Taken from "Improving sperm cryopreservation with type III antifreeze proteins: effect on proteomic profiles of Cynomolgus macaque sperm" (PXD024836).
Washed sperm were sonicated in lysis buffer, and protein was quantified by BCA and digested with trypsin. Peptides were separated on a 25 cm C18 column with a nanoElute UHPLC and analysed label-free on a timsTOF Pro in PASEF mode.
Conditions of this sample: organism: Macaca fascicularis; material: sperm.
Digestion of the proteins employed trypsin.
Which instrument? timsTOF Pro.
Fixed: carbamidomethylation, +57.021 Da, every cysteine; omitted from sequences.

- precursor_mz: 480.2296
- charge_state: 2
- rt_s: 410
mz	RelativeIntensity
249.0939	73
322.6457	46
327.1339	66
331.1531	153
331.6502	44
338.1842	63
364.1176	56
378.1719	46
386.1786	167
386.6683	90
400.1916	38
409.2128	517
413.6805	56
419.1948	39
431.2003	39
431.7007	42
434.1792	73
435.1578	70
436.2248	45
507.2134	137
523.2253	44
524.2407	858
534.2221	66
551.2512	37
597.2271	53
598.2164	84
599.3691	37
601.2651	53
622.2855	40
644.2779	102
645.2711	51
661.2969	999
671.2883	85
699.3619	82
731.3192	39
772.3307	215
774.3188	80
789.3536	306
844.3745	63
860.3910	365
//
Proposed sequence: VAQHDAYR
How sure: near certain
Molecular formula: C41H62N14O13; Share of listed intensity explained: 73%; Bonds covered: 6 of 7; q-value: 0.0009; Measured neutral mass: 958.445 Da; Order not fixed by the main ion series: Y7-R8
Assigned peaks: 331.1531 y5++; 386.1786 y6-H2O++; 386.6683 y6-NH3++; 409.2128 y3; 419.1948 b4-NH3; 436.2248 b4; 507.2134 y4-NH3; 524.2407 y4; 534.2221 b5-NH3; 551.2512 b5; 622.2855 b6; 661.2969 y5; 772.3307 y6-NH3; 789.3536 y6; 860.3910 y7